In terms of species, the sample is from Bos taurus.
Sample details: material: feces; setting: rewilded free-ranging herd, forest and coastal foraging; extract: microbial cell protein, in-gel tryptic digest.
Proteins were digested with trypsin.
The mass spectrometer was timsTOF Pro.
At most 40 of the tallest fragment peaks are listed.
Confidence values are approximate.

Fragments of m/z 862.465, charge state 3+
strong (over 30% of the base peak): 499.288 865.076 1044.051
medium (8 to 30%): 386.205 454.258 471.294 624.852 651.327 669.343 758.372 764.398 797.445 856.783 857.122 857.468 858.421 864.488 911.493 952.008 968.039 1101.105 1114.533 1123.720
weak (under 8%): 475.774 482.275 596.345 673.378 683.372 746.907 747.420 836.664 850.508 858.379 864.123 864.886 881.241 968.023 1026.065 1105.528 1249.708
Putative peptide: LSGQLPSPSK(cam)PVPFTEVLYNAQR
Assignment confidence: 0.35
Could also be: other (0.65)
Fragment ions: 651.327: y5+, 764.398: y6+, 669.343: y11++, 952.008: y16++, 1044.051: y18++, 386.205: b4+, 499.288: b5+, 596.345: b6+, 683.372: b7+, 624.852: b12++, 673.378: b13++, 746.907: b14++, 797.445: b15++, 911.493: b17++, 968.039: b18++, 471.294: a5+, 856.783: prec-NH3+++